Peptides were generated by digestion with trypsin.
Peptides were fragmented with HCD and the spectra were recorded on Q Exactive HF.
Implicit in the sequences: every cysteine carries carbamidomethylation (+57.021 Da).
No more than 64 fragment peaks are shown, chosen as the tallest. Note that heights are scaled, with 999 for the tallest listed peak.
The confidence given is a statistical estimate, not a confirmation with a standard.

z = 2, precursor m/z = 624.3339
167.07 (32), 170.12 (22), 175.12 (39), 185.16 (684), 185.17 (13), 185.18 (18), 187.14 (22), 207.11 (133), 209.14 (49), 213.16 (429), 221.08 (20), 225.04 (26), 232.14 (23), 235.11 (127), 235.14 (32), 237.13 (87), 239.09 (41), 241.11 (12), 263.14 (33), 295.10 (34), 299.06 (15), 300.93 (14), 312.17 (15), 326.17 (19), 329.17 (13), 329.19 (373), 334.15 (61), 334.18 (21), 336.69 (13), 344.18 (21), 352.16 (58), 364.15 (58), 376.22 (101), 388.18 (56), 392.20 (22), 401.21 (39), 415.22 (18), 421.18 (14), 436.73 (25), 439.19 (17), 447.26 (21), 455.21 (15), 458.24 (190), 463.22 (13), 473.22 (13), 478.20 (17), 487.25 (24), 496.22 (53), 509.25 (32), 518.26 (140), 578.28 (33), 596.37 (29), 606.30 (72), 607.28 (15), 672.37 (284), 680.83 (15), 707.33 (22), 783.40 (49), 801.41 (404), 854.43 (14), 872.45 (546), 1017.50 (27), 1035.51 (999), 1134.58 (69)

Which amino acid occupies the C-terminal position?
Residue: arginine (R).

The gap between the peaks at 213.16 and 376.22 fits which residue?
Gap 163.06: tyrosine (Y), residue mass 163.06.

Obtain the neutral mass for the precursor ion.
First m/z − 1.00728, then × 2: 1246.653 Da.

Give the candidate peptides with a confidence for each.
- IVYAEK(+86.04)EPGR: highly likely, 90%

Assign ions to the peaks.
175.12 y1, 185.16 a2, 207.11 int. YA-CO, 213.16 b2, 232.14 y2, 235.11 int. YA, 235.14 int. VY-CO, 263.14 int. VY, 312.17 y3-NH3, 326.17 int. EK(+86.04)-H2O, 329.19 y3, 334.18 int. VYA, 336.69 y5++, 344.18 int. EK(+86.04), 364.15 int. YAE, 376.22 b3, 392.20 y6-H2O++, 401.21 y6++, 415.22 int. AEK(+86.04), 436.73 y7++, 447.26 b4, 455.21 int. EK(+86.04)E-H2O, 458.24 y4, 463.22 int. VYAE, 473.22 int. EK(+86.04)E, 509.25 y8-H2O++, 518.26 y8++, 578.28 int. YAEK(+86.04), 672.37 y5, 783.40 y6-H2O, 801.41 y6, 854.43 y7-H2O, 872.45 y7, 1017.50 y8-H2O, 1035.51 y8, 1134.58 y9

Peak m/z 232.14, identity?
m/z 232.14 corresponds to y2, i.e. the last 2 residues (GR), charge 1+.

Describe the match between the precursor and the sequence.
That is an error of -2.0 ppm, since the calculated m/z is 624.3352.

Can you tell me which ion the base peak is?
m/z 1035.51 is identified as y8, representing the last 8 residues (YAEKEPGR), charge 1+.

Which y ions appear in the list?
y1, y2, y3, y4, y5, y6, y7, y8 and y9.